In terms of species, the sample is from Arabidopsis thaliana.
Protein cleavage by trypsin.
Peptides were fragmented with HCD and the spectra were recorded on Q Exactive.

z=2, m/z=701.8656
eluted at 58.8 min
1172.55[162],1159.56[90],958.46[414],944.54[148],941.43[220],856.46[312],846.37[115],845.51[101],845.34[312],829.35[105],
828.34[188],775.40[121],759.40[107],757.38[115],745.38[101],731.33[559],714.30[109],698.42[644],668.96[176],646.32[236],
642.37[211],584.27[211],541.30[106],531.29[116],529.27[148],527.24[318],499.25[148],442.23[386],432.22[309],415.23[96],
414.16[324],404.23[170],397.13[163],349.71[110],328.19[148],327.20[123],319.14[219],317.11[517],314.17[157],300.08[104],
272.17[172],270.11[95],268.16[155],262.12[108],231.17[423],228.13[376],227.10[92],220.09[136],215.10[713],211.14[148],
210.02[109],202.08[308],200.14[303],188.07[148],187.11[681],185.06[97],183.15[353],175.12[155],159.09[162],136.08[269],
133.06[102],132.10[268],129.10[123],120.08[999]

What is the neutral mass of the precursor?
A neutral mass of 1401.717 Da follows from (m/z − 1.00728) × 2.

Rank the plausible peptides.
  SNDPIGFNIVDVL, 99%

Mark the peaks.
[(120.08, "Imm-F"), (132.10, "y1"), (185.06, "b2-NH3"), (202.08, "b2"), (231.17, "y2"), (268.16, "internal-PIG"), (300.08, "b3-NH3"), (314.17, "internal-VDV"), (317.11, "b3"), (319.14, "internal-GFN"), (327.20, "internal-NIV"), (328.19, "y3-H2O"), (397.13, "b4-NH3"), (414.16, "b4"), (415.23, "internal-PIGF"), (432.22, "internal-IGFN"), (442.23, "internal-NIVD"), (499.25, "a5"), (527.24, "b5"), (529.27, "internal-PIGFN"), (584.27, "b6"), (714.30, "b7-NH3"), (731.33, "b7"), (941.43, "b9-NH3"), (958.46, "b9"), (1172.55, "b11")]

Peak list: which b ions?
b2, b3, b4, b5, b6, b7, b9 and b11.

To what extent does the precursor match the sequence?
Calculation gives m/z 701.8643, hence an error of +1.9 ppm.

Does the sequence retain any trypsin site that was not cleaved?
Zero.

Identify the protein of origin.
Photosystem I reaction center subunit V, chloroplastic (PSAG, Q9S7N7), residues 121 to 133; it is shared, with other genes numbering 2.